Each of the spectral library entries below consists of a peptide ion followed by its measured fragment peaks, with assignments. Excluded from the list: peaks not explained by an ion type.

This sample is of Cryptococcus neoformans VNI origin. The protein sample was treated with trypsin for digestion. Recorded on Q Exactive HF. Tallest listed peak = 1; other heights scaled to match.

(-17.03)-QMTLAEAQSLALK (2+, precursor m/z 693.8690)
60.0451|0.018 immonium S
74.0606|0.077 immonium T
84.0449|0.026 a1
84.0813|0.027 immonium K-NH3
86.0969|1.000 immonium L/I
101.0712|0.059 immonium Q
102.0551|0.024 immonium E
104.0530|0.060 immonium M
129.1022|0.059 y1-H2O
130.0861|0.017 y1-NH3
147.1127|0.152 y1
157.1335|0.071 int LA-CO
173.1281|0.062 int SL-CO
185.1283|0.060 int LA
187.1438|0.080 int TL-CO
197.1283|0.036 int TL-H2O
201.0867|0.042 int AE
201.1230|0.094 int SL
215.1385|0.040 int TL
260.1963|0.066 y2
286.1757|0.021 int TLA
287.1342|0.019 int AQS
314.1700|0.031 int LAE
316.1322|0.019 a3
326.1158|0.030 b3-H2O
331.2337|0.121 y3
344.1269|0.196 b3
385.2097|0.024 int LAEA
385.2429|0.018 int SLAL
429.2162|0.172 a4
439.2006|0.094 b4-H2O
444.3172|0.029 y4
457.2108|0.276 b4
528.2465|0.145 b5
531.3517|0.063 y5
657.2911|0.030 b6
659.4090|0.063 y6
730.4440|0.140 y7
859.4874|0.097 y8
930.5200|0.057 y9
P(correct): 99%